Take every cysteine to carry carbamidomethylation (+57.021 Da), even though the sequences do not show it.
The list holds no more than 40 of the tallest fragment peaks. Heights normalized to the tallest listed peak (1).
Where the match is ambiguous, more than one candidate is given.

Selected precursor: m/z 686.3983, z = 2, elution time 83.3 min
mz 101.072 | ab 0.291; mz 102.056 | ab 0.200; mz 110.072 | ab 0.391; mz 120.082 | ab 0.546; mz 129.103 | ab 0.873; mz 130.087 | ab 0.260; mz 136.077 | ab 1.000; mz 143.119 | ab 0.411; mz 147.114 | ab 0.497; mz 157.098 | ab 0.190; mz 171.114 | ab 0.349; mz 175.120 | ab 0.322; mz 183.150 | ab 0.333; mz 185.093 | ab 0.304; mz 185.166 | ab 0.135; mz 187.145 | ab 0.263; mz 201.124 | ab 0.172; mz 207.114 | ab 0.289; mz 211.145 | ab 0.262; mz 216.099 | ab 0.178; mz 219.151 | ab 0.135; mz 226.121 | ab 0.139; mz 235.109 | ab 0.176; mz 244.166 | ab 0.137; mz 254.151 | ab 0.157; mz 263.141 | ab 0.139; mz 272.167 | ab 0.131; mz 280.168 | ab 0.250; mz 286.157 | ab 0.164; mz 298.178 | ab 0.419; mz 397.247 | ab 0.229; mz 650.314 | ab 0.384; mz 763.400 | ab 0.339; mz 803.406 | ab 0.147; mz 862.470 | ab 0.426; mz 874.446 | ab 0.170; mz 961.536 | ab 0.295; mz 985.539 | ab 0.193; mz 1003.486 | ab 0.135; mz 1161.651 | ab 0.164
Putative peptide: LPSIVVIGSQSSGK (confidence 0.99)
Theoretical neutral mass: 1370.7769 Da
Bonds covered: 7 of 13
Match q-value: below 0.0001
Protein: dynamin GTPase (MGM1, Q5AFB7)
Location: 220-233
Measured neutral mass: 1370.782 Da
Order not fixed by the main ion series: L1-P2, G8-G13
What each peak is: 101.072 imm Q, 129.103 y1-18, 130.087 y1-17, 147.114 y1, 183.150 a2, 211.145 b2, 280.168 b3-18, 298.178 b3, 397.247 internal-PSIV, 650.314 y7, 763.400 y8, 862.470 y9, 961.536 y10, 1161.651 y12

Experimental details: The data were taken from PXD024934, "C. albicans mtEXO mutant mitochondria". Sample species: Candida albicans. Experimental condition: material: isolated mitochondria; extract: FASP trypsin digest. Peptides were generated by digestion with trypsin. Run on LTQ Orbitrap Elite, fragmented with HCD.